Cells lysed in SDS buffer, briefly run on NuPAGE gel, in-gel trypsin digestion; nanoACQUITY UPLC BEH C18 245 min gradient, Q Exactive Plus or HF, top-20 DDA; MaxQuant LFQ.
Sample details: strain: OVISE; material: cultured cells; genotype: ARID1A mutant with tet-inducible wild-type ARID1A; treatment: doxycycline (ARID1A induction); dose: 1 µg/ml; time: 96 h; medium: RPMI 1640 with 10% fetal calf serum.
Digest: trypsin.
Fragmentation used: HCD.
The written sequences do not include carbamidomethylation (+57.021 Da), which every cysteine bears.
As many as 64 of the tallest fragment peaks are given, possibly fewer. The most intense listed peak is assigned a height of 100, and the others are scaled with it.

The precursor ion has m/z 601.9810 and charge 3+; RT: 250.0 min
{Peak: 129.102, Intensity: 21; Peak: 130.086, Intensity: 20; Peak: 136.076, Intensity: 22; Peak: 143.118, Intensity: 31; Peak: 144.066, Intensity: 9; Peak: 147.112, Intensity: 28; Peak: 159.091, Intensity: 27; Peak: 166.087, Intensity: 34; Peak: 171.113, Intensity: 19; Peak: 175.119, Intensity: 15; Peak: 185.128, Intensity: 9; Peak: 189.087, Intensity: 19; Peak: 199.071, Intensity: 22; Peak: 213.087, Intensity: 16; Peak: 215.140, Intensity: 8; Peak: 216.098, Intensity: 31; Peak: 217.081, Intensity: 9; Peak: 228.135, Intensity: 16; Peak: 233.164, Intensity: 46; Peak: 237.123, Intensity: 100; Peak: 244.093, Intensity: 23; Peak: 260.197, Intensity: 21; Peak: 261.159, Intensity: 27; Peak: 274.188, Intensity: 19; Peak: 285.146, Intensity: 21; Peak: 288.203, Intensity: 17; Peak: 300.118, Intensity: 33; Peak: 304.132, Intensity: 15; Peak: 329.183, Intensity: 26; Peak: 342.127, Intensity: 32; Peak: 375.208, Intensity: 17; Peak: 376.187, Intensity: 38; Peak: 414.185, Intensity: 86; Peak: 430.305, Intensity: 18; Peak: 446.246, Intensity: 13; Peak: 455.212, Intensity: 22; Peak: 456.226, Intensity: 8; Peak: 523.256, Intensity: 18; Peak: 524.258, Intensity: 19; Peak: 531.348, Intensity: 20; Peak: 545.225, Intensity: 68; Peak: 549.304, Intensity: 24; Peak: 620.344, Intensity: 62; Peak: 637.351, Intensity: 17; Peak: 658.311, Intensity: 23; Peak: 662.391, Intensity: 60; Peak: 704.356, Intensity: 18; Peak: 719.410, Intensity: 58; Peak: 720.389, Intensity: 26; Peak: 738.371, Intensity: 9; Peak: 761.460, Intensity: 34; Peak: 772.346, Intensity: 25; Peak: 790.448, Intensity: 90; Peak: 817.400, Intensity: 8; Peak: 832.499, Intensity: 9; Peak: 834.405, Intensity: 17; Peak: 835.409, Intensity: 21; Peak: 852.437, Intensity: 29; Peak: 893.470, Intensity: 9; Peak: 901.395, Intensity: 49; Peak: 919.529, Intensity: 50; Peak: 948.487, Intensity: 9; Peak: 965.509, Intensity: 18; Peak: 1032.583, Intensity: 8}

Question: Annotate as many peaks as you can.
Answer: 147.112 [y1], 549.304 [y5], 620.344 [y6], 719.410 [y7], 790.448 [y8], 1032.583 [y10], 285.146 [b2], 414.185 [b3], 545.225 [b4], 658.311 [b5], 772.346 [b6], 901.395 [b7], 129.102 [y1-H2O], 130.086 [y1-NH3], 304.132 [internal AMT]

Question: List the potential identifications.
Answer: [+42.0106]-LEEMINELAVAMTAVK, probability 95%; or DTTPDELLSAVMTAVLK, probability 5%

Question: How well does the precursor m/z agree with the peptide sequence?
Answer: The m/z should be 601.9792 in theory, so the error is +3.0 ppm.

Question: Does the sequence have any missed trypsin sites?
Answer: There are none.